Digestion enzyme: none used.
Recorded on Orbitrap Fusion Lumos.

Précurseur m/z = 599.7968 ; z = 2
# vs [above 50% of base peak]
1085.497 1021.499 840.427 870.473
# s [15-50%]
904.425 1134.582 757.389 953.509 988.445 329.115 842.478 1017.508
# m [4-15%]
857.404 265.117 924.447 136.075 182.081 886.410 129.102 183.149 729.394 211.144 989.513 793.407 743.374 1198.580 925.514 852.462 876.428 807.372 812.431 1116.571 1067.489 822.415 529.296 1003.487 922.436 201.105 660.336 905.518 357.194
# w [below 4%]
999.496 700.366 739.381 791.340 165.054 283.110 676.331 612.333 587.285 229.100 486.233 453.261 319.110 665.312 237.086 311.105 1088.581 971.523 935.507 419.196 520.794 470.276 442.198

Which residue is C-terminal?
Tyrosine [Y].

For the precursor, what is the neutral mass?
It is 1197.579 Da, since (m/z − 1.00728) × 2 gives that value.

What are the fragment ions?
y1 +Y = 182.08; y2 +M(+15.99) = 329.12; y3 +L = 442.20; y7 = 857.40; y8 +M = 988.45; y9 +P = 1085.50; b2 +LP = 211.14; b4 +MK = 470.28; b6 +ET = 700.37; b7 +G = 757.39; b8 +L = 870.47; b9 +M(+15.99) = 1017.51; y2-CH4SO = 265.12; y2-H2O = 311.11; y6-CH4SO = 665.31; y7-CH4SO = 793.41; y8-CH4SO = 924.45; y9-CH4SO = 1021.50; y9-H2O = 1067.49; b7-H2O = 739.38; b8-H2O = 852.46; b9-CH4SO = 953.51; b9-H2O = 999.50; a2 = 183.15; a7 = 729.39; a8 = 842.48; a9 = 989.51; precursor = 1198.58; internal PM-CO = 201.11; internal PM = 229.10; internal PMK = 357.19; internal TGLM(+15.99) = 419.20; internal PMKE = 486.23; internal PMKET = 587.29; imm(Y) = 136.08

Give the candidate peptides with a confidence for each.
LPMKETGLM(+15.99)Y - firm

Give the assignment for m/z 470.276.
mz=470.276; ion=b4; description=the first 4 residues (LPMK), charge 1+

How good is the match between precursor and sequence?
+1.4 ppm, based on a calculated m/z of 599.7960.